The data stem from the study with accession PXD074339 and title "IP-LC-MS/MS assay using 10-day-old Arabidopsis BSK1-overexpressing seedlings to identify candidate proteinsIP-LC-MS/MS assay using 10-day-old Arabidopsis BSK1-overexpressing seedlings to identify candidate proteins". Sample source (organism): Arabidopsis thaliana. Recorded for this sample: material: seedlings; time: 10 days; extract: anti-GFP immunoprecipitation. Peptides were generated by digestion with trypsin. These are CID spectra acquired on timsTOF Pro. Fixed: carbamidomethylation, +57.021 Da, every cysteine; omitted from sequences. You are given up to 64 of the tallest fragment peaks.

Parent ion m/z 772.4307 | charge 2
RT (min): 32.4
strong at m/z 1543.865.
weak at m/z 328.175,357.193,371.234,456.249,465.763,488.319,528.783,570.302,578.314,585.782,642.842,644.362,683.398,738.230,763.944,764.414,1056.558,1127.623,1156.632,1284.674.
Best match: GNRIELSGTQVEIK
Est. probability: 0.90
Chemical formula: C65H114N20O23 | Monoisotopic mass: 1542.8366 Da | Mass error: +6.7 ppm | Matched intensity: 87% | Bond coverage: 6 of 13 | Neutral mass: 1542.847 Da
Annotation: b3 (328.175) | y3-H2O (371.234) | y4 (488.319) | b10^2 (528.783) | b5 (570.302) | b11^2 (578.314) | b12^2 (642.842) | b6 (683.398) | b10 (1056.558) | b12 (1284.674) | prec (1543.865)